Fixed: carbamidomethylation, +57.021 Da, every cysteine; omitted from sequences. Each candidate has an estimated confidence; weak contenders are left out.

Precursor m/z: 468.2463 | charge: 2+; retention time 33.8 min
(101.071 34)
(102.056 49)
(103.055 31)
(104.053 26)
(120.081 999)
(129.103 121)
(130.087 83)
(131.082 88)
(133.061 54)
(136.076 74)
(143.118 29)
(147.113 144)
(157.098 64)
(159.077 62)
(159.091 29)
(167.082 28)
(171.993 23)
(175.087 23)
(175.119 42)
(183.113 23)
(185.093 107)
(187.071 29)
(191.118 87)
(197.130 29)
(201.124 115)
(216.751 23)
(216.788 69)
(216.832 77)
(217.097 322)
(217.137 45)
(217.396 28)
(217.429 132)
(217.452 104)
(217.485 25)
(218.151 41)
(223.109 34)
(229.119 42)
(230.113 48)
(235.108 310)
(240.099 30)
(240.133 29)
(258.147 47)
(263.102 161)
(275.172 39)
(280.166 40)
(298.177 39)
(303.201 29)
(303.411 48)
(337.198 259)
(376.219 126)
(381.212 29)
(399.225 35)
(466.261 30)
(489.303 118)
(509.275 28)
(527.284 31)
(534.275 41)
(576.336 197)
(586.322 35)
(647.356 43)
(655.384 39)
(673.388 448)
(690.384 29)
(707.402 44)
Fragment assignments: y1 +K at 147.113, y2 +Q at 275.172, y3 +T at 376.219, y4 +L at 489.303, y5 +S at 576.336, y6 +P at 673.388, y6²⁺ at 337.198, b2 +FD at 263.102, y1-H2O at 129.103, y1-NH3 at 130.087, y2-NH3 at 258.147, y6-H2O at 655.384, a2 at 235.108, int PS-CO at 157.098, int PS-H2O at 167.082, int SL-H2O at 183.113, int PS at 185.093, int SL at 201.124, int TQ at 230.113, int PSL-H2O at 280.166, int PSL at 298.177, int PSLT at 399.225, int PSLTQ at 527.284, immonium Q at 101.071, immonium F at 120.081
Best match: FDPSLTQK - high
Formula: C42H66N10O14; Mass error: +2.2 ppm; Matched intensity: 64%; Backbone bonds with an ion: 6 of 7; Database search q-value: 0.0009; Source protein: Alpha-2-antiplasmin (Serpinf2, Q61247); Location: 245-252; Organism: Mus musculus; Neutral mass: 934.478 Da

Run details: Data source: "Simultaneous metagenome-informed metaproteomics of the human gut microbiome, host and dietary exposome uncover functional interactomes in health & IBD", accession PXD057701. The study covers Homo sapiens and Mus musculus. Stool lysed in 5% SDS, S-trap tryptic digestion, Oasis HLB cleanup; nanoUPLC HSS T3 C18, 155 min gradient; Q Exactive HF-X data-dependent Top10 label-free acquisition. The enzyme used for digestion was trypsin. For these spectra the fragmentation method was HCD.